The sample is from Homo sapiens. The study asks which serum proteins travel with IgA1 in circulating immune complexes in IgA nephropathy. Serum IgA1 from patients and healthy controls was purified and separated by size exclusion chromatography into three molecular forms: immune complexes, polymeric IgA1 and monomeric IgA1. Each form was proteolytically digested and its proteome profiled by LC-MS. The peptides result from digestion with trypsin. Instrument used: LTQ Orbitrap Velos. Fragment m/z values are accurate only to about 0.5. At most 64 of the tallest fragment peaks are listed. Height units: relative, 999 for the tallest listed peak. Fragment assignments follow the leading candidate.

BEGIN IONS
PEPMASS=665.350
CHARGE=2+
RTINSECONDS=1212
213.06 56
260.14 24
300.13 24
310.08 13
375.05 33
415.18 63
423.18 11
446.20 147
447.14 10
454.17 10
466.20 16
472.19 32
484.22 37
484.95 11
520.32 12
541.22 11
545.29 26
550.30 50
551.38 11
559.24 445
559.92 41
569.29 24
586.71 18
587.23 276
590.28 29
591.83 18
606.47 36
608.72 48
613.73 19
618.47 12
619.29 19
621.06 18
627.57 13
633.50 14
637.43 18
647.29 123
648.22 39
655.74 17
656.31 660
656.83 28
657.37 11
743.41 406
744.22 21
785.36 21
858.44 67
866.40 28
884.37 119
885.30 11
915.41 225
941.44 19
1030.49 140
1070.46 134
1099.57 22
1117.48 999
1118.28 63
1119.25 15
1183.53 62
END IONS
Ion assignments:
ion	m/z
b2	213.06
y2	260.14
b3	300.13
b4	415.18
y4	446.20
y4 13C	447.14
b5	472.19
y5	545.29
y11-H2O 2+	550.30
y11 2+	559.24
b6-H2O	569.29
b6	587.23
y12 2+	608.72
p-H2O 2+	656.31
y7	743.41
y7 13C	744.22
b8	785.36
y8	858.44
b9-H2O	866.40
b9	884.37
b9 13C	885.30
y9	915.41
b10	941.44
y10	1030.49
b11	1070.46
y11-H2O	1099.57
y11	1117.48
b12	1183.53
Suggested sequence: LVSDGDPTVGELK - secure
PTMs: none; Elemental formula: C57H96N14O22; Monoisotopic mass: 1328.6824 Da; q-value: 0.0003; Measured neutral mass: 1328.685 Da; Specificity: one end was not made by the enzyme; Residues the ladder does not order: P7-T8